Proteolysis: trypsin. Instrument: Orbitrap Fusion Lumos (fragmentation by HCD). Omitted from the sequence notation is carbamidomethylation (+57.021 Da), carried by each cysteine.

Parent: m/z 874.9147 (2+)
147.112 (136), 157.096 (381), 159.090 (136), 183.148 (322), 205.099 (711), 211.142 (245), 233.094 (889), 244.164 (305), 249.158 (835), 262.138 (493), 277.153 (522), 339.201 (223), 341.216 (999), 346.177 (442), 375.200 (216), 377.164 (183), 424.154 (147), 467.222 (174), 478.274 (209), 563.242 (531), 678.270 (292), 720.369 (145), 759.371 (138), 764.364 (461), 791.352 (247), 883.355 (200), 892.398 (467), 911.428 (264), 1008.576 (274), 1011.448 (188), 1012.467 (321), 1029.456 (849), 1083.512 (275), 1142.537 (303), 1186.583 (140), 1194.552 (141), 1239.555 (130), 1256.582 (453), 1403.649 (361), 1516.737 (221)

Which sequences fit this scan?
TMLFNIHTLDWDDK
ID confidence: very high

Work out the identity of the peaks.
y1 147.112
y2 262.138
y3 377.164
y4 563.242
y5 678.270
y6 791.352
y7 892.398
y8 1029.456
y9 1142.537
y10 1256.582
y11 1403.649
y12 1516.737
b2 233.094
b3 346.177
b6 720.369
b10 1186.583
y8-H2O 1011.448
y10-NH3 1239.555
a2 205.099
int(LFN) 375.200
int(HTLD) 467.222
imm. W 159.090